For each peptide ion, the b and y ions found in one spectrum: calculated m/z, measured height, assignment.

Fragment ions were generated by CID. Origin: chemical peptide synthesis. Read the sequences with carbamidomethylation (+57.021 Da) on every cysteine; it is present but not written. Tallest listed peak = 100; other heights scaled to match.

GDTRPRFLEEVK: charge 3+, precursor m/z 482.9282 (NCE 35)
"147.1128","2" (y1)
"173.0557","1" (b2)
"215.6059","1" (b4^2+)
"246.1812","17" (y2)
"274.1034","1" (b3)
"309.1789","1" (y5^2+)
"342.1828","1" (b6^2+)
"375.2238","1" (y3)
"382.7131","1" (y6^2+)
"415.7170","1" (b7^2+)
"430.2045","1" (b4)
"472.2591","1" (b8^2+)
"504.2664","1" (y4)
"527.2573","1" (b5)
"536.7803","7" (b9^2+)
"587.3406","4" (y9^2+)
"601.3016","100" (b10^2+)
"617.3505","1" (y5)
"650.8359","11" (b11^2+)
"683.3583","1" (b6)
"695.3779","1" (y11^2+)
"764.4189","1" (y6)
"830.4268","1" (b7)
"1017.5728","1" (y8)
"1201.5961","1" (b10)

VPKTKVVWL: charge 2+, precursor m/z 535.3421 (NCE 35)
"197.1284","3" (b2)
"318.1812","14" (y2)
"322.7101","1" (y5^2+)
"325.2234","4" (b3)
"327.2209","1" (b6^2+)
"373.2340","1" (y6^2+)
"417.2496","2" (y3)
"426.2711","2" (b4)
"437.2815","35" (y7^2+)
"469.7947","68" (b8^2+)
"485.8078","100" (y8^2+)
"516.3181","1" (y4)
"554.3661","2" (b5)
"644.4130","3" (y5)
"653.4344","7" (b6)
"745.4607","14" (y6)
"752.5029","24" (b7)
"873.5557","14" (y7)
"938.5822","3" (b8)
"970.6084","3" (y8)

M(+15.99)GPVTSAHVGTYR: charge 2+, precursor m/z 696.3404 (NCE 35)
"205.0641","1" (b2)
"302.1169","4" (b3)
"338.1823","8" (y2)
"366.6930","1" (y6^2+)
"399.1842","1" (b8^2+)
"401.1853","8" (b4)
"402.2116","2" (y7^2+)
"439.2299","15" (y3)
"445.7276","4" (y8^2+)
"477.2291","1" (b10^2+)
"496.2514","84" (y4)
"502.2330","11" (b5)
"545.7856","2" (y10^2+)
"589.2650","3" (b6)
"594.3120","100" (y11^2+)
"595.3198","48" (y5)
"609.2846","2" (b12^2+)
"622.8228","18" (y12^2+)
"660.3021","7" (b7)
"732.3787","57" (y6)
"797.3610","19" (b8)
"803.4158","38" (y7)
"890.4479","93" (y8)
"896.4294","41" (b9)
"953.4509","6" (b10)
"991.4955","95" (y9)
"1054.4987","5" (b11)
"1090.5640","7" (y10)
"1187.6167","8" (y11)
"1217.5619","8" (b12)
"1244.6382","6" (y12)

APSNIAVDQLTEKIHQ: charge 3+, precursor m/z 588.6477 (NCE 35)
"169.0972","2" (b2)
"199.1133","1" (y3^2+)
"256.1292","2" (b3)
"263.1608","4" (y4^2+)
"284.1353","6" (y2)
"370.1721","6" (b4)
"378.2060","6" (y6^2+)
"397.2194","4" (y3)
"434.7480","3" (y7^2+)
"483.2562","22" (b5)
"498.7773","27" (y8^2+)
"525.3143","11" (y4)
"554.2933","9" (b6)
"556.2908","18" (y9^2+)
"605.8250","26" (y10^2+)
"641.3435","100" (y11^2+)
"653.3617","6" (b7)
"654.3569","11" (y5)
"684.3619","1" (b13^2+)
"697.8856","24" (y12^2+)
"740.9039","3" (b14^2+)
"755.4046","62" (y6)
"768.3887","12" (b8)
"798.4230","84" (y14^2+)
"809.4334","33" (b15^2+)
"846.9494","22" (y15^2+)
"868.4887","5" (y7)
"896.4472","7" (b9)
"996.5472","3" (y8)
"1009.5313","1" (b10)
"1110.5790","1" (b11)
"1111.5742","2" (y9)
"1210.6426","1" (y10)
"1239.6216","2" (b12)
"1281.6797","1" (y11)
"1367.7166","1" (b13)
"1394.7638","1" (y12)
"1480.8005","1" (b14)

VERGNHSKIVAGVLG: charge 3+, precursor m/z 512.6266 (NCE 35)
"189.1234","4" (y2)
"193.1133","1" (b3^2+)
"229.1183","1" (b2)
"288.1918","1" (y3)
"345.2133","1" (y4)
"347.1750","1" (b6^2+)
"385.2194","1" (b3)
"390.6910","1" (b7^2+)
"416.2504","1" (y5)
"422.2686","1" (y9^2+)
"442.2408","1" (b4)
"454.7385","3" (b8^2+)
"490.7980","1" (y10^2+)
"556.2838","1" (b5)
"560.8147","2" (b10^2+)
"576.3302","1" (y12^2+)
"596.3333","2" (b11^2+)
"624.8440","2" (b12^2+)
"654.3807","1" (y13^2+)
"674.3782","100" (b13^2+)
"693.3427","1" (b6)
"730.9202","1" (b14^2+)
"756.4978","1" (y8)
"780.3748","1" (b7)
"843.5298","1" (y9)
"908.4697","1" (b8)
"980.5887","1" (y10)
"1021.5538","1" (b9)
"1094.6317","1" (y11)

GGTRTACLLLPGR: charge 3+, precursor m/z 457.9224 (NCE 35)
"165.1002","3" (y3^2+)
"175.1190","3" (y1)
"186.6031","1" (b4^2+)
"216.0979","1" (b3)
"221.6423","5" (y4^2+)
"232.1404","2" (y2)
"237.1270","1" (b5^2+)
"272.6455","1" (b6^2+)
"278.1843","7" (y5^2+)
"329.1932","100" (y3)
"334.7263","6" (y6^2+)
"352.6609","12" (b7^2+)
"372.1990","4" (b4)
"409.2029","32" (b8^2+)
"414.7416","6" (y7^2+)
"442.2773","82" (y4)
"450.2602","4" (y8^2+)
"465.7449","33" (b9^2+)
"473.2467","1" (b5)
"500.7841","4" (y9^2+)
"522.2869","60" (b10^2+)
"544.2838","4" (b6)
"555.3613","33" (y5)
"570.8134","2" (b11^2+)
"578.8346","4" (y10^2+)
"599.3240","1" (b12^2+)
"629.3585","1" (y11^2+)
"668.4454","6" (y6)
"704.3145","6" (b7)
"817.3985","14" (b8)
"828.4760","1" (y7)
"930.4825","7" (b9)
"1043.5667","1" (b10)